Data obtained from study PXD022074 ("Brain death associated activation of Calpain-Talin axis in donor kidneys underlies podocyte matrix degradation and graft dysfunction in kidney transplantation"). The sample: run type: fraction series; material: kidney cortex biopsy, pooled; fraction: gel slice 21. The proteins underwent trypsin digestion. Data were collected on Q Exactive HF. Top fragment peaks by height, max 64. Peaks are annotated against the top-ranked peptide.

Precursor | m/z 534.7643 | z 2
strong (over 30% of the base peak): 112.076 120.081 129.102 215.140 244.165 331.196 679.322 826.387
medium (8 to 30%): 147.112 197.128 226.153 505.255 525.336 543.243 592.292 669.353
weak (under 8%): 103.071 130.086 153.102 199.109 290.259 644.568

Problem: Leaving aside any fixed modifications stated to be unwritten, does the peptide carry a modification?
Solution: No, none.

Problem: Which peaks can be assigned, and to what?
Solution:
| m/z | ion |
|---|---|
| 147.112 | y1 +K |
| 331.196 | y3 +PS |
| 505.255 | y5 +SS |
| 592.292 | y6 +S |
| 679.322 | y7 +S |
| 826.387 | y8 +F |
| 129.102 | y1-18 |
| 130.086 | y1-17 |
| 215.140 | a2 |
| 120.081 | immonium F |

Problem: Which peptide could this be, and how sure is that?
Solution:
1. ELFSSSSPSK [very high]

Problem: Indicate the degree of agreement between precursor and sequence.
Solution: A theoretical m/z of 534.7640 puts the error at +0.5 ppm.

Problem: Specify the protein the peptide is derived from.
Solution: Mitochondrial import inner membrane translocase subunit Tim21 (TIMM21, Q9BVV7), residues 131 to 140.